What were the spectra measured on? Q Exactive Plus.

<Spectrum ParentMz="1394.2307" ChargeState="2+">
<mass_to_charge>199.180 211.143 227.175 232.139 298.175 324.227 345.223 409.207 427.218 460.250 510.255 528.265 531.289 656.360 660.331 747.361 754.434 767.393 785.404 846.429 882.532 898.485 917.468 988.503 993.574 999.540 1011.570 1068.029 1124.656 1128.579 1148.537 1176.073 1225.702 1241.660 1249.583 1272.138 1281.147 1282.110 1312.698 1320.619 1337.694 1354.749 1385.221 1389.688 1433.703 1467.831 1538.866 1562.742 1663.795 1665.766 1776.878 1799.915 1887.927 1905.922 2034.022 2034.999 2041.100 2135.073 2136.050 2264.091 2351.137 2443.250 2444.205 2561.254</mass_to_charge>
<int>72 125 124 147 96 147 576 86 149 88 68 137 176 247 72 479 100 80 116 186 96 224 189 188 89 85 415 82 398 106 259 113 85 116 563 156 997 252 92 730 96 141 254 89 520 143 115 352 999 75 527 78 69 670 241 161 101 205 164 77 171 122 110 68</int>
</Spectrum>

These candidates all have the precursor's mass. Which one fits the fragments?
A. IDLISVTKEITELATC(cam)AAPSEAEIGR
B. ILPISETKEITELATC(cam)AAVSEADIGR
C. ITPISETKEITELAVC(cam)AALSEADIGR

ILPISETKEITELATC(cam)AAVSEADIGR, option B.

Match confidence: confident
Explained peaks: y2 (232.139), y3 (345.223), y4 (460.250), y5 (531.289), y6 (660.331), y7 (747.361), y8 (846.429), y9 (917.468), y10 (988.503), y11 (1148.537), y12 (1249.583), y13 (1320.619), y14 (1433.703), y15 (1562.742), y16 (1663.795), y17 (1776.878), y18 (1905.922), y19 (2034.022), y20 (2135.073), y20^2 (1068.029), y21 (2264.091), y22 (2351.137), y22^2 (1176.073), y24 (2561.254), y24^2 (1281.147), y25^2 (1337.694), b2 (227.175), b3 (324.227), b7 (754.434), b8 (882.532), b9 (1011.570), b10 (1124.656), b11 (1225.702), b12 (1354.749), b13 (1467.831), b14 (1538.866), b19 (2041.100), b23 (2443.250), y18-H2O (1887.927), y24-H2O^2 (1272.138), a2 (199.180), parent-H2O^2 (1385.221), internal LP (211.143), internal PIS (298.175), internal PISE (427.218), internal PISET (528.265), internal PISETK (656.360), y19 iso1 (2034.999), y20 iso1 (2136.050)